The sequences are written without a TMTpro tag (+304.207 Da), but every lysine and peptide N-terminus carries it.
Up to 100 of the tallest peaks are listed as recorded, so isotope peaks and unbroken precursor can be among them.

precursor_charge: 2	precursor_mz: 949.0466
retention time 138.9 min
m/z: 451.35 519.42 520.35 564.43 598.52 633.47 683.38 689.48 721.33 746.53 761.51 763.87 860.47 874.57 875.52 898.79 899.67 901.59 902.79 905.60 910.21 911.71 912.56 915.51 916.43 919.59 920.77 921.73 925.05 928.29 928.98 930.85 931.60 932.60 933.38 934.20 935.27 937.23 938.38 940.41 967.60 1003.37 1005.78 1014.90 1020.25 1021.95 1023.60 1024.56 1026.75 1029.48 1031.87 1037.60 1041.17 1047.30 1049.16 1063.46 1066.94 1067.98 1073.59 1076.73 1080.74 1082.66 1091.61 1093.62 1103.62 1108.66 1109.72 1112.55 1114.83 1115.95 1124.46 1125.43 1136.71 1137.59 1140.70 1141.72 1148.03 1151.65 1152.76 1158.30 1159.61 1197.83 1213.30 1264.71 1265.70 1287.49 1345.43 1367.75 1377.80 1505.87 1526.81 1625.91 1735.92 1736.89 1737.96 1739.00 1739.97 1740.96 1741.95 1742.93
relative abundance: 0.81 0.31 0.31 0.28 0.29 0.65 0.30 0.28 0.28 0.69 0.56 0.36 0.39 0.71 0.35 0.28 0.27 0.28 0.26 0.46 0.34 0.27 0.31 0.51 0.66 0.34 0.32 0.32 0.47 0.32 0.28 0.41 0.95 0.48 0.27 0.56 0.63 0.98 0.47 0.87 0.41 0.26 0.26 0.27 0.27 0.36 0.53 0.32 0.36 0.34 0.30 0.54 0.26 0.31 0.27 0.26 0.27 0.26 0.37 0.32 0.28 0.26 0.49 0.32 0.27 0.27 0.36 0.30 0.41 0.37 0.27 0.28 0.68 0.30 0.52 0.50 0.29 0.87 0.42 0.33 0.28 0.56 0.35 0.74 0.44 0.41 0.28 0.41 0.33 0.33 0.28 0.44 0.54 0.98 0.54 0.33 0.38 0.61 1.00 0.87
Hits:
* SQLLQYVYNLVPR, 0.99
Monoisotopic mass: 1896.0794 Da; Error: -0.4 ppm; Intensity explained: 27%; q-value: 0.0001; Organism: Homo sapiens
Fragment annotation: b_2 at 520.35, y_5 at 598.52, b_3 at 633.47, y_11²⁺ at 689.48, b_4 at 746.53, y_6 at 761.51, y_7 at 860.47, b_5 at 874.57, b_5+i at 875.52, p-H2O²⁺ at 940.41, y_8 at 1023.60, y_8+i at 1024.56, b_6 at 1037.60, b_7 at 1136.71, b_7+i at 1137.59, y_9 at 1151.65, y_9+i at 1152.76, y_10 at 1264.71, y_10+i at 1265.70, y_11 at 1377.80, y_12 at 1505.87, b_10 at 1526.81, b_11 at 1625.91

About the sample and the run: Species of origin: Homo sapiens. HEK293T cells were subjected to Torin1 treatment or withdrawal of single amino acids, and newly synthesized proteins were labelled with azidohomoalanine, enriched on streptavidin and quantified by TMTpro 16plex. Conditions of this sample: strain: HEK293T; material: cultured cells; extract: AHA-labelled newly synthesized proteins, streptavidin enrichment. Digested with trypsin. Instrument: Orbitrap Fusion Lumos; fragmentation: CID. MS2 resolution: low (0.5 m/z tolerance).